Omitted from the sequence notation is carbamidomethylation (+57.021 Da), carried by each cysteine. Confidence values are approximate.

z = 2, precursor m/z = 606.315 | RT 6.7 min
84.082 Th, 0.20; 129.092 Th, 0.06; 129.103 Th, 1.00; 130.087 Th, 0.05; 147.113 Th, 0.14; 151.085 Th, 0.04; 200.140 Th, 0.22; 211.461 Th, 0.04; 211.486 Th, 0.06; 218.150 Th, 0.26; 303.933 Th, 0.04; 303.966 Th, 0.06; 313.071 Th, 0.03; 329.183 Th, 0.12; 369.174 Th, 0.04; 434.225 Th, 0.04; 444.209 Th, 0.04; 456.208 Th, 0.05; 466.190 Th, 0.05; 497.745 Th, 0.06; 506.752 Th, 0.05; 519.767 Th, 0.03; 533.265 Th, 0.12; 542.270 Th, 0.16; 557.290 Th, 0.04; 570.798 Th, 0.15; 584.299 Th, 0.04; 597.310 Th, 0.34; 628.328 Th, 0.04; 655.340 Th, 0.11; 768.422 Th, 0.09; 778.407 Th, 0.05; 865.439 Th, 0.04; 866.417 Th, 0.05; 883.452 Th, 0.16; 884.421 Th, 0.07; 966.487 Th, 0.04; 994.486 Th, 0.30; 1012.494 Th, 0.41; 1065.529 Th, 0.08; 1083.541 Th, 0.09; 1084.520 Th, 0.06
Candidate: AKEDLAKSEAK, carrying a sodium ion in place of a proton (+21.982 Da) at an undetermined site
Confidence: very likely
Organism: Mus musculus
Measured neutral mass: 1210.615 Da
Interpreted peaks:
immonium K-NH3: 84.08
y1-H2O: 129.10
y1-NH3: 130.09
y1: 147.11
b2: 200.14
y2: 218.15
b3: 329.18
y3: 369.17
b4: 444.21
y4: 456.21
b9++: 497.75
y9++: 506.75
b10++: 533.27
b5: 557.29
y10++: 570.80
y5: 584.30
precursor-H2O++: 597.31
b6: 628.33
y6: 655.34
y7: 768.42
y8-H2O: 865.44
y8-NH3: 866.42
y8: 883.45
a9: 966.49
b9: 994.49
y9: 1012.49
b10: 1065.53

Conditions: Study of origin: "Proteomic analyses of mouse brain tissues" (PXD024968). The sample was taken from Mus musculus. Enzyme used for proteolysis: trypsin. Acquisition: HCD on Q Exactive HF.